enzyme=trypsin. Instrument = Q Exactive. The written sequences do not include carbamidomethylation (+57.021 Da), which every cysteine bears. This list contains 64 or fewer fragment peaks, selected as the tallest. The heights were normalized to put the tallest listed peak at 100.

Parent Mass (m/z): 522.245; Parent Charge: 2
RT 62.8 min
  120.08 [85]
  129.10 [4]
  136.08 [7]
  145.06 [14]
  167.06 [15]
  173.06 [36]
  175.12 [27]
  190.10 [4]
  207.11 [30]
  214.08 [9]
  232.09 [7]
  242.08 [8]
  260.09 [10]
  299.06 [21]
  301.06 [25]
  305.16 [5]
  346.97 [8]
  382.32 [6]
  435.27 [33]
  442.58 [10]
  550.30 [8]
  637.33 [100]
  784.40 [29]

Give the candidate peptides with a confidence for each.
- DGSFSDLFR	firm, 99%

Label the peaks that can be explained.
a(2) (145.06); b(2) (173.06); y(1) (175.12); a(3) (232.09); b(3)-H2O (242.08); b(3) (260.09); y(2)-NH3 (305.16); y(3) (435.27); y(4) (550.30); y(5) (637.33); y(6) (784.40)

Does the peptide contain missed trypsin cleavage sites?
Count: 0.

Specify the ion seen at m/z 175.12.
You are looking at y(1) at m/z 175.12, which corresponds to the last residue (R), charge 1+.

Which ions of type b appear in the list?
b2 and b3.